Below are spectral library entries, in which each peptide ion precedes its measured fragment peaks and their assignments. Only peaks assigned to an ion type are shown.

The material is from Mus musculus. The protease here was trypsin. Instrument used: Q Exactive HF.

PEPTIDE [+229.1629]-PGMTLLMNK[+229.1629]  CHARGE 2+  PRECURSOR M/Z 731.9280
pk 230.170 100 = intact tag; pk 376.276 20 = y1; pk 616.332 12 = b4; pk 490.319 11 = y2; pk 729.417 11 = b5; pk 842.500 10 = b6
pk 384.244 9 = b2; pk 515.285 9 = b3; pk 621.359 8 = y3; pk 734.442 6 = y4; pk 487.290 5 = a3; pk 701.422 4 = a5
pk 847.528 3 = y5; pk 973.541 3 = b7; pk 588.336 3 = a4; pk 948.576 2 = y6; pk 1087.586 2 = b8; pk 473.291 1 = y2-NH3
pk 598.321 1 = b4-H2O
Est. probability: 99%

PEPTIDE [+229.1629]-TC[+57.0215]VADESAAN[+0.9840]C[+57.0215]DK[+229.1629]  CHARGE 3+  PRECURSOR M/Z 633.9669
pk 376.276 100 = y1; pk 230.171 81 = intact tag; pk 776.382 70 = b5; pk 491.303 61 = y2; pk 590.318 61 = b3; pk 491.249 60 = b2
pk 661.355 50 = b4; pk 651.334 34 = y3; pk 766.362 29 = y4; pk 562.322 23 = a3; pk 974.446 23 = b7-H2O; pk 905.425 21 = b6
pk 187.072 14 = AD internal; pk 331.218 13 = b1; pk 837.398 12 = y5; pk 245.077 12 = DE internal; pk 992.457 11 = b7; pk 199.072 10 = ES-H2O internal
pk 159.077 9 = SA internal; pk 133.043 8 = imm. C(cam); pk 326.171 8 = y3²⁺; pk 463.255 7 = a2; pk 217.082 7 = ES internal; pk 248.070 6 = N[+0.9840]C[+57.0215]-CO internal
pk 877.428 6 = a6; pk 141.066 5 = SA-H2O internal; pk 964.461 5 = a7; pk 276.065 5 = N[+0.9840]C[+57.0215] internal; pk 749.334 4 = y4-NH3; pk 748.350 4 = y4-H2O
pk 819.388 4 = y5-H2O
Est. probability: 99%